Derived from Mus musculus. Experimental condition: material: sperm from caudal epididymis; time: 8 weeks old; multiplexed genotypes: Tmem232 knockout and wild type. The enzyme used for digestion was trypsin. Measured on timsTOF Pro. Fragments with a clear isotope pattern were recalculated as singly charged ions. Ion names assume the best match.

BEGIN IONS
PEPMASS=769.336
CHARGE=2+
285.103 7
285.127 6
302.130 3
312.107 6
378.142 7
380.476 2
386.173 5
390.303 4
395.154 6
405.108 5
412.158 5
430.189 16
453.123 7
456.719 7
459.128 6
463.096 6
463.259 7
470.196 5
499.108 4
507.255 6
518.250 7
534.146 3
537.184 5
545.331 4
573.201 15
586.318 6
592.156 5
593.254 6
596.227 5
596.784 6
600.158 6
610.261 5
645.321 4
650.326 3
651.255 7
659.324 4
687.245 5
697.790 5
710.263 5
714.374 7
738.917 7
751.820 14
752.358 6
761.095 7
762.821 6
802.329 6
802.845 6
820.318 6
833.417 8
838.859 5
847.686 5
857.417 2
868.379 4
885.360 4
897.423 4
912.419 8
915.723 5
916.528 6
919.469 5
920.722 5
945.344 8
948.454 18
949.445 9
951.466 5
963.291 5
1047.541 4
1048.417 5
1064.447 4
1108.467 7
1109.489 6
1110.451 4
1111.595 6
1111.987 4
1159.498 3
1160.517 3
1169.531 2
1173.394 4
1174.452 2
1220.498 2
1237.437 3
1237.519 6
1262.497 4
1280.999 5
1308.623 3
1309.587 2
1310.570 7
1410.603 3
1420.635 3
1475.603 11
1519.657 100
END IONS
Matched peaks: y7 at 833.417 | y8 at 948.454 | y9 at 1108.467 | y10 at 1237.519 | b4 at 430.189 | y10-NH3 at 1220.498 | y10-H2O²⁺ at 610.261 | b5-NH3 at 573.201 | b6-H2O at 687.245
Rank 1: QTAEC(cam)DEEIDSLK [very likely]
Elemental formula: C61H100N16O28S; Intensity explained: 14%; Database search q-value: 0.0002